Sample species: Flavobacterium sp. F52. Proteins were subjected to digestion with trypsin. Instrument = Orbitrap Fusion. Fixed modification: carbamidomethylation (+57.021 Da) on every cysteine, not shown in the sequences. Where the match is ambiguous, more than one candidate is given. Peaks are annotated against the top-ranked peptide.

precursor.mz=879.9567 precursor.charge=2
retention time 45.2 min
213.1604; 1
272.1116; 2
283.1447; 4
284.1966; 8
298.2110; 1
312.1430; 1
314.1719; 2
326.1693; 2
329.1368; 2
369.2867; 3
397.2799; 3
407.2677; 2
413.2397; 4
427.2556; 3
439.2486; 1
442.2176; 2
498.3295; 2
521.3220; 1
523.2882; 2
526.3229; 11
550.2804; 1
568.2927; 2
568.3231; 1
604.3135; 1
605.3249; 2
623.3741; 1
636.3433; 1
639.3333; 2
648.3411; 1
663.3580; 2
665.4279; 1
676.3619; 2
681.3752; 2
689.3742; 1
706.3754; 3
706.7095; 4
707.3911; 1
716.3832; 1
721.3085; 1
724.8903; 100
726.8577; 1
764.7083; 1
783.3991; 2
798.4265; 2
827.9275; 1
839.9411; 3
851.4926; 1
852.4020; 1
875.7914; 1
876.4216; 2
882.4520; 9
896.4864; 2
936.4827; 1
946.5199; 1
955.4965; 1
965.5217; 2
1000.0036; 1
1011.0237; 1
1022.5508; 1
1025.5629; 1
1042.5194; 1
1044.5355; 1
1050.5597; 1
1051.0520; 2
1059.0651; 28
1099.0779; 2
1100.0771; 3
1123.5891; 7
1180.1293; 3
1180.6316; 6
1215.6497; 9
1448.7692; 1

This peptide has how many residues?
15 amino acid residues.

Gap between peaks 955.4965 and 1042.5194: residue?
gap=87.0229; residue=serine (S); residue mass=87.0320

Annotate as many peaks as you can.
ion	m/z
y4	523.2882
y8	955.4965
y9	1042.5194
y12^2	676.3619
y13	1448.7692
y13^2	724.8903
y14^2	798.4265
b5	604.3135
y13-NH3^2	716.3832
a2	283.1447
VI internal	213.1604
PPVI internal	407.2677

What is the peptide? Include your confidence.
YFPPVISGLFDVYNK
Probability: 99%

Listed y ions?
y4, y8, y9, y12, y13 and y14.

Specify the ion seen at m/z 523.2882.
mz=523.2882; ion=y4; description=the last 4 residues (VYNK), charge 1+